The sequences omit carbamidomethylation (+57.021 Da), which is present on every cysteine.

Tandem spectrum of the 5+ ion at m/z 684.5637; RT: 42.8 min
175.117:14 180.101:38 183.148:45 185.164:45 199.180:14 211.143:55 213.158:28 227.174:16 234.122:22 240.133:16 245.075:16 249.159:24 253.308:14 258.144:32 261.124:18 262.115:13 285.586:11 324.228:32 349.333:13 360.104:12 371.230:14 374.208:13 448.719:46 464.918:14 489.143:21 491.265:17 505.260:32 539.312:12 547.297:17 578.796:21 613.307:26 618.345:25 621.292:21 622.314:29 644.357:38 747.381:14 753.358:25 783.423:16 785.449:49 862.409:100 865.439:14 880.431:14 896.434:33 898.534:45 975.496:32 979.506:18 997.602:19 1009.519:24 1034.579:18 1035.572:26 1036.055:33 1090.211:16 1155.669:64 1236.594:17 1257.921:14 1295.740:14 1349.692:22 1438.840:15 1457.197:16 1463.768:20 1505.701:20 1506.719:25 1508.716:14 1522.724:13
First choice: YLNRPHDLFSFDKIPLLINFIDEDEKVK
ID confidence: 90%
Modifications: none | Chemical formula: C160H244N38O45 | Monoisotopic mass: 3417.7973 Da | Precursor error: -4.4 ppm | Share of listed intensity explained: 41% | Bond coverage: 13 of 27 | Source protein: Uncharacterized protein (Fjoh_4483, A5FBD4) | Residues: 49-76 | Order not shown by the fragments: Y1-R4, H6-D7, F11-D12, K13-L17, N19-F20, D24-K28
Fragment annotation:
175.117 14 ?
180.101 38 ?
183.148 45 ?
185.164 45 ?
199.180 14 ?
211.143 55 ?
213.158 28 ?
227.174 16 ?
234.122 22 ?
240.133 16 ?
245.075 16 ?
249.159 24 a2
253.308 14 ?
258.144 32 ?
261.124 18 ?
262.115 13 ?
285.586 11 ?
324.228 32 internal-IPL
349.333 13 ?
360.104 12 internal-DED
371.230 14 ?
374.208 13 ?
448.719 46 b7²⁺
464.918 14 ?
489.143 21 internal-DEDE
491.265 17 ?
505.260 32 b8²⁺
539.312 12 ?
547.297 17 b4
578.796 21 b9²⁺
613.307 26 b10-H2O²⁺
618.345 25 y5
621.292 21 ?
622.314 29 b10²⁺
644.357 38 b5
747.381 14 y6
753.358 25 b12²⁺
783.423 16 ?
785.449 49 ?
862.409 100 y7
865.439 14 b14-NH3²⁺
880.431 14 ?
896.434 33 b7
898.534 45 ?
975.496 32 y8
979.506 18 ?
997.602 19 ?
1009.519 24 b8
1034.579 18 ?
1035.572 26 b17²⁺
1036.055 33 ?
1090.211 16 ?
1155.669 64 ?
1236.594 17 y10
1257.921 14 ?
1295.740 14 ?
1349.692 22 y11
1438.840 15 ?
1457.197 16 ?
1463.768 20 ?
1505.701 20 b12
1506.719 25 ?
1508.716 14 ?
1522.724 13 ?

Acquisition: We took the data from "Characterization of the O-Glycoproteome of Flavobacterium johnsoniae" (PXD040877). Sample source (organism): Flavobacterium johnsoniae UW101. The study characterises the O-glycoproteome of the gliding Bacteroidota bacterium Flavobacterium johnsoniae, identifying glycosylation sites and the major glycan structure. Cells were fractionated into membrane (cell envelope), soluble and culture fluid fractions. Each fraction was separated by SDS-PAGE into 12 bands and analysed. The proteins were cleaved with trypsin. The instrument used was Orbitrap Fusion Lumos.